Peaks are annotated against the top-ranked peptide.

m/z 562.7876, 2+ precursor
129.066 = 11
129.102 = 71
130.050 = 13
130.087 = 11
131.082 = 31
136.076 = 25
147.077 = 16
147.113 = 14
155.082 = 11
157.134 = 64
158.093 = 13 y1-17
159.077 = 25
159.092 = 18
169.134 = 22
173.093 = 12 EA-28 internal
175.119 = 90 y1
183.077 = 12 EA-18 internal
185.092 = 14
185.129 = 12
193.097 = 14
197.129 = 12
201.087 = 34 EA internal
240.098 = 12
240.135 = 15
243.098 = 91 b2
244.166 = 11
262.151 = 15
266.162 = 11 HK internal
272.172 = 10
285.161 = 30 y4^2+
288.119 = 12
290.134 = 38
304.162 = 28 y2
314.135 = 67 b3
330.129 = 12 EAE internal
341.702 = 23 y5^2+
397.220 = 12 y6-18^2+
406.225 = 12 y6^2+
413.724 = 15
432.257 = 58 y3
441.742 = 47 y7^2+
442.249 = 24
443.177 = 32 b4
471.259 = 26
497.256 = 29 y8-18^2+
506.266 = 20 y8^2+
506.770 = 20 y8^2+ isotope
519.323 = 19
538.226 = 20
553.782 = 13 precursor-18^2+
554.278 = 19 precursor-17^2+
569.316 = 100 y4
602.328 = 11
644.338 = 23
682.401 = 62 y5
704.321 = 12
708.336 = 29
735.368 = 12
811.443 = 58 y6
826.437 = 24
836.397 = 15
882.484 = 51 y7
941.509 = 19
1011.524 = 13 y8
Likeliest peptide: [Acetyl]-AEAELHKER
Estimated confidence: very strong
Calculated mass: 1123.5622 Da | Precursor mass error: -1.4 ppm | Backbone bonds with an ion: 8 of 8 | Protein: PALM2-AKAP2 fusion protein (PALM2AKAP2, Q9Y2D5) | Organism: Homo sapiens | Observed mass: 1123.561 Da

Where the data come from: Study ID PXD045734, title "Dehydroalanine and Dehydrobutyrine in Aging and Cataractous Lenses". Taxonomy: Homo sapiens. Enzyme: trypsin. The peptide ions were fragmented by HCD; the mass spectrometer was Q Exactive.